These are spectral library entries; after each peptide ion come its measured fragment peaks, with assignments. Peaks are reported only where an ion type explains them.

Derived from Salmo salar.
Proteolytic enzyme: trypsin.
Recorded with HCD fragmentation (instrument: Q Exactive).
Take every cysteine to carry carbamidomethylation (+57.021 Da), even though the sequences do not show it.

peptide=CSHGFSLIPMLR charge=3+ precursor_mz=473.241
104.053	38	Imm-M
110.072	74	Imm-H
120.081	244	Imm-F
158.093	69	y1-NH3+
175.120	255	y1+
201.106	71	internal PM-CO
201.124	38	internal SL
229.100	81	internal PM
258.652	332	y4++
271.176	44	y2-NH3+
288.205	80	y2+
419.245	174	y3+
499.270	61	y4-NH3+
516.298	999	y4+
589.221	71	b5+
658.237	102	b6-H2O+
676.253	70	b6+
761.339	41	a7+
771.323	160	b7-H2O+
789.338	140	b7+
Assignment confidence: 0.99

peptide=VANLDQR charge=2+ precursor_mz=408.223
101.071	54	Imm-Q
112.087	69	Imm-R-NH3
143.118	649	a2+
158.092	64	y1-NH3+
171.113	411	b2+
175.119	292	y1+
186.087	71	internal AN
200.139	77	internal NL-CO
228.134	44	internal NL
285.159	82	b3+
286.152	106	y2-NH3+
303.177	999	y2+
418.204	152	y3+
531.285	112	y4+
628.310	109	y5-NH3+
645.331	543	y5+
699.340	78	y6-NH3+
716.367	388	y6+
Assignment confidence: 0.99

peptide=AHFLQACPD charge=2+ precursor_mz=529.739
101.071	94	Imm-Q
110.071	81	Imm-H
120.081	83	Imm-F
133.043	137	Imm-C(cam)
209.104	166	b2+
213.086	98	y2-H2O+
231.097	999	y2+
356.171	215	b3+
597.312	84	b5+
668.350	100	b6+
Assignment confidence: 0.99